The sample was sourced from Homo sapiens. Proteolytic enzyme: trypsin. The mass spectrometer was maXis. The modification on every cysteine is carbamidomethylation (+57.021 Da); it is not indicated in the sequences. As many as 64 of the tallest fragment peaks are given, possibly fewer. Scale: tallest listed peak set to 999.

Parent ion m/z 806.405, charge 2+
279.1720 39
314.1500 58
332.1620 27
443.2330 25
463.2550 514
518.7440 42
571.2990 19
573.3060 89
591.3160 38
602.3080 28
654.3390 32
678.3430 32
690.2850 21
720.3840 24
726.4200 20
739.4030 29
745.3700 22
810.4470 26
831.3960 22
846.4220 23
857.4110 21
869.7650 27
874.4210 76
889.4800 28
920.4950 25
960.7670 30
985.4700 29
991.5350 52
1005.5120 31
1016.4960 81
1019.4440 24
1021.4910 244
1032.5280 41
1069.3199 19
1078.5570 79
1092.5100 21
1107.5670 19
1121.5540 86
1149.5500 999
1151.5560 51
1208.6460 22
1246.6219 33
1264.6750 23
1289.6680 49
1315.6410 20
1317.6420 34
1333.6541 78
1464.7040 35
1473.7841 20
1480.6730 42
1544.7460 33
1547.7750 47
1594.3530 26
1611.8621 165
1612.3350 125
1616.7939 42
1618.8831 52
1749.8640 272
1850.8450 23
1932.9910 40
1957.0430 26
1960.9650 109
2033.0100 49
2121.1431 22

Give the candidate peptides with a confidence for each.
FRCPEALFQPSFL
Conf.: fairly high
Close rivals: FRCPEAIFQPSFL [very low]
Mass alone cannot separate the I and L versions.

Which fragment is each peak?
279.1720 y(2); 463.2550 y(4); 591.3160 y(5); 1464.7040 y(12); 874.4210 b(7); 1021.4910 b(8); 1149.5500 b(9); 1246.6219 b(10); 1333.6541 b(11); 573.3060 y(5)-H2O; 720.3840 y(6)-H2O; 857.4110 b(7)-NH3; 1315.6410 b(11)-H2O; 1121.5540 a(9); 314.1500 internal-PSF-H2O; 332.1620 internal-PSF

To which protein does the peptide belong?
Actin, cytoplasmic 2 (ACTG1, P63261), residues 255 to 267; number of other genes with the same peptide: 2.

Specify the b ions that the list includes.
b7, b8, b9, b10 and b11.

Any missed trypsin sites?
1, located after R2.